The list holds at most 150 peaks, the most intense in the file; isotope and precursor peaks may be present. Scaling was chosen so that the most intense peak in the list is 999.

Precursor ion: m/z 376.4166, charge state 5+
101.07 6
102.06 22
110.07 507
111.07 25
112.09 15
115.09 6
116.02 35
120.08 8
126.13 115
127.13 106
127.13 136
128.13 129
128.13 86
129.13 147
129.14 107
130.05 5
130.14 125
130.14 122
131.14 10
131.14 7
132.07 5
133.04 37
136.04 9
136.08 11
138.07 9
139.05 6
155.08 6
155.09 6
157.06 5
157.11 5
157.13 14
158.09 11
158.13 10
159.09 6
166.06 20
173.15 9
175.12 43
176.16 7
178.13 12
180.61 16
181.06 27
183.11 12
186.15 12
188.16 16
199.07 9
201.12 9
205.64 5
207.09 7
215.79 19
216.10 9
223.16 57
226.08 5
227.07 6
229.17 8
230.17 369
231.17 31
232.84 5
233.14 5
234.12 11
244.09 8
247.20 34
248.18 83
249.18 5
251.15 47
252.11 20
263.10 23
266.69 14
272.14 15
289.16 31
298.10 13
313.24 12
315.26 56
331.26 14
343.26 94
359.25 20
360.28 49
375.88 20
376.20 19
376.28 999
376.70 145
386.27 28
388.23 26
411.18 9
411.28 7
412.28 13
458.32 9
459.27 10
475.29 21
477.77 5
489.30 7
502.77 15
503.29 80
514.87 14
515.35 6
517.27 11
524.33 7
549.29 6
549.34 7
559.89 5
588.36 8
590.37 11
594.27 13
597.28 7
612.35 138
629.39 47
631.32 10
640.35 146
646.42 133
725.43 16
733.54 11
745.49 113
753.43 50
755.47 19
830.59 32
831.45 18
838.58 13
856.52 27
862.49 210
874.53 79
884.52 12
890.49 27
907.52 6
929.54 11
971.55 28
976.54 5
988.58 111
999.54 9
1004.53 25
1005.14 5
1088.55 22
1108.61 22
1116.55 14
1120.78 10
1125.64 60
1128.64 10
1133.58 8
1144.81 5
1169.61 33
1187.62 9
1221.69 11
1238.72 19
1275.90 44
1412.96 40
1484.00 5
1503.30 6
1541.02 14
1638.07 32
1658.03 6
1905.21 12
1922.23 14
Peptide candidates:
1. [TMT6plex]-LC[Carbamidomethyl]HLHNEVNRK[TMT6plex] (0.99)
Modified residues: a TMT 6/10/11-plex tag on the N-terminus, carbamidomethylation on C2 and a TMT 6/10/11-plex tag on K11; Elemental formula: C75[13C]8H138N24[15N]2O21S; Calculated monoisotopic mass: 1877.0460 Da; Intensity explained: 61%; Protein: FAD-linked sulfhydryl oxidase ALR (GFER, P55789); Location: 170-180; Peptide ends: one end was not made by the enzyme; Residues whose order the peaks leave open: R10-K11
Annotation: 102.06 is imm. E | 110.07 is imm. H | 111.07 is imm. H iso1 | 112.09 is imm. R-17 | 126.13 is reporter ion | 127.13 is reporter ion | 127.13 is reporter ion | 128.13 is reporter ion | 128.13 is reporter ion | 129.13 is reporter ion | 129.14 is reporter ion | 130.14 is reporter ion | 130.14 is reporter ion | 131.14 is reporter ion | 131.14 is reporter ion | 133.04 is imm. C(cam) | 216.10 is internal NE-28 | 223.16 is internal HL-28 | 226.08 is internal NE-18 | 230.17 is cleaved tag | 231.17 is cleaved tag iso1 | 244.09 is internal NE | 251.15 is internal HL | 252.11 is internal HN | 266.69 is y2^2 | 298.10 is internal C[Carbamidomethyl]H | 315.26 is a1 | 343.26 is b1 | 359.25 is y1-17 | 411.18 is internal C[Carbamidomethyl]HL | 459.27 is y9^3 | 475.29 is a2 | 502.77 is b6^2 | 503.29 is b2 | 515.35 is y2-17 | 612.35 is a3 | 629.39 is y3-17 | 640.35 is b3 | 646.42 is y3 | 725.43 is a4 | 745.49 is y4 | 753.43 is b4 | 856.52 is y5-18 | 862.49 is a5 | 874.53 is y5 | 890.49 is b5 | 971.55 is y6-17 | 976.54 is a6 | 988.58 is y6 | 1004.53 is b6 | 1108.61 is y7-17 | 1116.55 is b7-17 | 1125.64 is y7 | 1133.58 is b7 | 1221.69 is y8-17 | 1238.72 is y8

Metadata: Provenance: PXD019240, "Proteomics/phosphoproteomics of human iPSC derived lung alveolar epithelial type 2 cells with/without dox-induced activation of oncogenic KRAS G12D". Biological source: Homo sapiens. Sample details: strain: iPSC line with NKX2-1 GFP and SFTPC tdTomato reporters; material: iPSC-derived alveolar epithelial type 2 cells; genotype: doxycycline-inducible KRAS G12D in AAVS1; extract: whole proteome; tmt mix: doxycycline vs vehicle. The peptides come from proteins digested with trypsin. Tandem mass spectra were obtained on Q Exactive HF-X. Charge deconvolution was applied to those fragments whose charge was readable.